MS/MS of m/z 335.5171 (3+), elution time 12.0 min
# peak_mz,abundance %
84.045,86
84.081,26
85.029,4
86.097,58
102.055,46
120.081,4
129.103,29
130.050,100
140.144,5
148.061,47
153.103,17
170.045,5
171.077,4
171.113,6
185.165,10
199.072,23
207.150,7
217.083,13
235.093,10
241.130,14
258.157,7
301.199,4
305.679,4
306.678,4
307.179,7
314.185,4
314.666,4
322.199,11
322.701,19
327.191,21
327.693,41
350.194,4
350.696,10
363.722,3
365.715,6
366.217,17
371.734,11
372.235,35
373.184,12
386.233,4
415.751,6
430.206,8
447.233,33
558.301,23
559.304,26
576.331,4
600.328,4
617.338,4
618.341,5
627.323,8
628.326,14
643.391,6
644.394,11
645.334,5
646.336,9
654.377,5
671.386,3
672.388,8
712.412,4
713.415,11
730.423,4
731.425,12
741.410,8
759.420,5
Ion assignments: 148.06 is y1; 235.09 is y2; 258.16 is b2; 373.18 is b3; 430.21 is b4; 558.30 is b5; 671.39 is b6; 130.05 is y1-H2O; 217.08 is y2-H2O; 241.13 is b2-NH3; 327.19 is b6-H2O++; 643.39 is a6; 84.05 is imm. E-H2O; 84.08 is imm. K-NH3; 86.10 is imm. L/I; 102.06 is imm. E
Possible identities:
1) TRDGKLVSE, secure, 99%
Modified residues: none
Monoisotopic mass: 1003.5298 Da
Precursor mass error: -0.4 ppm
Share of listed intensity explained: 50%
Bond coverage: 7 of 8
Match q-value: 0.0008
Protein's organism: Homo sapiens

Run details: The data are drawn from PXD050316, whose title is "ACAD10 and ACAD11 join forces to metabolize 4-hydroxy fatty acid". In terms of species, the sample is from Homo sapiens. Experimental condition: material: cell lysate affinity pull-down; extract: anti-HA pull-down. Proteolysis: Glu-C. Fragment spectra were generated by HCD and measured on Orbitrap Fusion Lumos.